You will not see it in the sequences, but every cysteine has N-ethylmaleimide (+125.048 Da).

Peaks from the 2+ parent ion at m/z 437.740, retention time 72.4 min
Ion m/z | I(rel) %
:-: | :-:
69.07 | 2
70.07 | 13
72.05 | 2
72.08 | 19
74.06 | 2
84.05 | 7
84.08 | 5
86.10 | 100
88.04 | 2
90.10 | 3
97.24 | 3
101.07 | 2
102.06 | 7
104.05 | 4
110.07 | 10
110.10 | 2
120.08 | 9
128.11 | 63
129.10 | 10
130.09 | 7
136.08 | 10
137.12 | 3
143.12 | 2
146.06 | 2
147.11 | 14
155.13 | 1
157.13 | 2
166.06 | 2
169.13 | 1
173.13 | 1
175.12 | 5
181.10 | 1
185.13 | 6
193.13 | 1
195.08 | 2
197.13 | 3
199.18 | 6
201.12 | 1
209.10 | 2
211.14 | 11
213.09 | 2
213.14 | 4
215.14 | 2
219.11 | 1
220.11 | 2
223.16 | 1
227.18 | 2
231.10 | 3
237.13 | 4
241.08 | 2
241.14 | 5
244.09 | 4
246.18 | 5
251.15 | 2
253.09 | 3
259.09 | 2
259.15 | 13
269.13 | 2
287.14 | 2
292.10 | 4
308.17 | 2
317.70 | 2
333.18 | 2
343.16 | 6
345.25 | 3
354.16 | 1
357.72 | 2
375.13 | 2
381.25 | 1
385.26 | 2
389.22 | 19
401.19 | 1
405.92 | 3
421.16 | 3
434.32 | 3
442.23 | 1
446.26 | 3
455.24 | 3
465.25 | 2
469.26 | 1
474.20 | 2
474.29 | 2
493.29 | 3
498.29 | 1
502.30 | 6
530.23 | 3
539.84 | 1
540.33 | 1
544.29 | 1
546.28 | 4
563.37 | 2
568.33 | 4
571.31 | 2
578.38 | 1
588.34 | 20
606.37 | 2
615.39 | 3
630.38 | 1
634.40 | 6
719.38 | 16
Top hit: [Acetyl]-LMNEVVK (probable)
Modified residues: acetylation on the N-terminus
Molecular formula: C38H67N9O12S
Calculated monoisotopic mass: 873.4630 Da
Explained intensity: 58%
Order not shown by the fragments: none
Annotation: 72.08: V immonium, 84.05: E-H2O immonium, 84.08: K-NH3 immonium, 86.10: L/I immonium, 102.06: E immonium, 104.05: M immonium, 128.11: a1, 129.10: y1-H2O, 130.09: y1-NH3, 147.11: y1, 244.09: internal NE, 246.18: y2, 259.15: a2, 269.13: b2-H2O, 287.14: b2, 343.16: internal NEV, 345.25: y3, 375.13: internal MNE, 401.19: b3, 442.23: internal NEVV, 474.20: internal MNEV, 474.29: y4, 530.23: b4, 571.31: y5-NH3, 588.34: y5, 719.38: y6

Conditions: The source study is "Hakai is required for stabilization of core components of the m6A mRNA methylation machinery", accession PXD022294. The specimen is from Drosophila melanogaster. Experimental condition: strain: S2R+; material: cells; silac mix: Hakai knockdown (heavy) vs lacZ control knockdown (light), forward. The sample was digested using trypsin. The peptide ions were fragmented by HCD; the mass spectrometer was Q Exactive Plus.